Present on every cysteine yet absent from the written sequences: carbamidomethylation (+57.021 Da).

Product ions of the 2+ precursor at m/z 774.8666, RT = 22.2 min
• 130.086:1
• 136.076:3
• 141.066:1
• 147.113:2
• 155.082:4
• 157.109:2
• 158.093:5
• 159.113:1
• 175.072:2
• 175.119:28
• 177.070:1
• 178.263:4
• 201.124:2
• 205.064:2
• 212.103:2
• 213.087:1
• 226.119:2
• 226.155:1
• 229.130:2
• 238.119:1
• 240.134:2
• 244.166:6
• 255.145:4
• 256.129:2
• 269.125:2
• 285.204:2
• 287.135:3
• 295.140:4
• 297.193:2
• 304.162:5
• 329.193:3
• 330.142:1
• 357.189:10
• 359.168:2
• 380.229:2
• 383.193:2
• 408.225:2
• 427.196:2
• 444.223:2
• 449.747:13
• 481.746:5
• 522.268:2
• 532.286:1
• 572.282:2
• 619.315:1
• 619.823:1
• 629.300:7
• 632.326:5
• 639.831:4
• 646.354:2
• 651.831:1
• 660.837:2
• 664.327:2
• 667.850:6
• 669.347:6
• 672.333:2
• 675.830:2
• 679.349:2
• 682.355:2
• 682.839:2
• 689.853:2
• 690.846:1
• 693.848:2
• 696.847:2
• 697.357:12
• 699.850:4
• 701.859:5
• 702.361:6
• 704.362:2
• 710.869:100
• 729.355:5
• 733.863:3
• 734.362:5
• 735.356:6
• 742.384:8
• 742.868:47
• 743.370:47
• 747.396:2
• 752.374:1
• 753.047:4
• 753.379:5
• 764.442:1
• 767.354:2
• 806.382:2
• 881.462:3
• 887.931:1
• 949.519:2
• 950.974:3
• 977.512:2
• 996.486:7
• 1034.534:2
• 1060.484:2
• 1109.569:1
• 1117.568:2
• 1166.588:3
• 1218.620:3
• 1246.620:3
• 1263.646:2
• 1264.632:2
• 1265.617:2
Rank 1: M[Oxidation]GPGIDRLGGAGM[Oxidation]ER (90%)
Monoisotopic mass: 1547.7184 Da
Mass error: +0.1 ppm
Share of listed intensity explained: 39%
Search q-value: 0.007
Measured neutral mass: 1547.719 Da
Fragment annotation:
141.07 → b2-CH4SO
157.11 → y1-H2O
158.09 → y1-NH3
175.12 → y1
177.07 → a2
205.06 → b2
238.12 → b3-CH4SO
287.14 → y2-NH3
295.14 → b4-CH4SO
304.16 → y2
408.23 → b5-CH4SO
444.22 → y4-CH4SO
449.75 → y9-CH4SO++
481.75 → y9++
572.28 → y6-CH4SO
629.30 → y7-CH4SO
664.33 → y13-NH3++
679.35 → b7-CH4SO
742.38 → y8-CH4SO
742.87 → p-CH4SO++
743.37 → p-CH4SO++ 13C
806.38 → y8
977.51 → b11-CH4SO
1034.53 → b12-CH4SO
1060.48 → y10-NH3

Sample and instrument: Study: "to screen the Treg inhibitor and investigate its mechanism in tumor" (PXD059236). Sample from Homo sapiens. The sample: strain: HEK293T expressing RUNX1-Clu-Myc; genotype: overexpression of RUNX1-Clu-Myc; treatment: MG132 then Lanatoside C; dose: MG132 5 µM; time: MG132 1 h, then Lanatoside C 6 h. Proteins were digested with trypsin. The peptide ions were fragmented by HCD; the mass spectrometer was Orbitrap Fusion Lumos.